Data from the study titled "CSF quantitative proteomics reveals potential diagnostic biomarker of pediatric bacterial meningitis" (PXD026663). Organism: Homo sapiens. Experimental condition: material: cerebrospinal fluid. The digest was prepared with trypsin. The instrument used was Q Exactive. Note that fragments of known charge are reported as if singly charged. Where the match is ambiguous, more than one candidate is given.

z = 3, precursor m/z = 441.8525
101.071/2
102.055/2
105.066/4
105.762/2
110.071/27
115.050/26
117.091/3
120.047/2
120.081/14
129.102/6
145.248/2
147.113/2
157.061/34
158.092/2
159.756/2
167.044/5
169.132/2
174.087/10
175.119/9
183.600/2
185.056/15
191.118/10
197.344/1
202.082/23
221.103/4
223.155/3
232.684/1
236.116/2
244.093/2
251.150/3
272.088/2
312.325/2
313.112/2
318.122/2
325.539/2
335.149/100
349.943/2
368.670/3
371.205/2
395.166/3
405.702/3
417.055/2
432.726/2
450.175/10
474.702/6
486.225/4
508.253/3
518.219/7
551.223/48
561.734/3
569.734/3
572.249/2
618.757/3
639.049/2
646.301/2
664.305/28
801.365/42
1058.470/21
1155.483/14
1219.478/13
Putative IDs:
1) SNSSM(ox)HITDC(cam)R: 99%
Modifications: oxidation on M5 and carbamidomethylation on C10 | Error: +1.0 ppm | Explained intensity: 68% | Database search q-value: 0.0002 | Protein: Ribonuclease pancreatic (RNASE1, P07998) | Measured neutral mass: 1322.536 Da | Residues whose order the peaks leave open: none
Fragment annotation:
110.071 → imm(H)
158.092 → y1-NH3
174.087 → a2
175.119 → y1
185.056 → b2-NH3
202.082 → b2
223.155 → int HI-CO
251.150 → int HI
272.088 → b3-NH3
318.122 → y2-NH3
335.149 → y2
450.175 → y3
474.702 → y7^2+
518.219 → y8^2+
551.223 → y4
561.734 → y9^2+
618.757 → y10^2+
646.301 → y5-H2O
664.305 → y5
801.365 → y6
1058.470 → y9-CH4SO
1219.478 → y10-NH3